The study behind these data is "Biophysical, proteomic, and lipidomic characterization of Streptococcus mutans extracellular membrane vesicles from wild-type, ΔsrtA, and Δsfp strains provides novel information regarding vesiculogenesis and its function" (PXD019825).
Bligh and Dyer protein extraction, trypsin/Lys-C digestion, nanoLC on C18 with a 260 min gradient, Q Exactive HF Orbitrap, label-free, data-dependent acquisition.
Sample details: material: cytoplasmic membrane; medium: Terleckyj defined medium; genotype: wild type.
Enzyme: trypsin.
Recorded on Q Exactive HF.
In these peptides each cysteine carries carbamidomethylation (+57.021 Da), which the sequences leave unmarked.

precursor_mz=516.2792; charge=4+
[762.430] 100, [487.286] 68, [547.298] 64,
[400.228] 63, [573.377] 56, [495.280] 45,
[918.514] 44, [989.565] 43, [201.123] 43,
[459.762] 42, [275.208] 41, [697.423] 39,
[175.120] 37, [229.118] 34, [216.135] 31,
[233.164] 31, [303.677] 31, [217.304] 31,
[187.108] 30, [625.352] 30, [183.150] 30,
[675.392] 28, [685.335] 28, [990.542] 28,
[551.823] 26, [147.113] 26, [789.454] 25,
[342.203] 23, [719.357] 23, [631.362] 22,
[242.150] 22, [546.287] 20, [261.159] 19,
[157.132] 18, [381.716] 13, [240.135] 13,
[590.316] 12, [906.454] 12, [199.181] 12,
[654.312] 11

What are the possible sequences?
QKELGDAAFLAGVSKFPQR (prob. 0.90)

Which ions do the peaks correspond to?
175.120 y1; 400.228 y3; 547.298 y4; 675.392 y5; 762.430 y6; 381.716 y6++; 918.514 y8; 459.762 y8++; 989.565 y9; 495.280 y9++; 551.823 y10++; 625.352 y11++; 240.135 b2-NH3; 654.312 b6-NH3; 187.108 internal VS; 216.135 internal SK; 233.164 internal FL-CO; 242.150 internal LAG; 261.159 internal FL

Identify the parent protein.
SUF system NifU family Fe-S cluster assembly protein (IGS65_006570, A0AAX1K1Z6), residues 106 to 124.

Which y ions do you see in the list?
y1, y3, y4, y5, y6, y8, y9, y10 and y11.

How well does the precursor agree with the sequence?
m/z calculated: 516.2825. Resulting error: -6.3 ppm.

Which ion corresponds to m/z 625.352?
Ion: y11++. m/z: 625.352. Corresponds to the last 11 residues (FLAGVSKFPQR), charge 2+.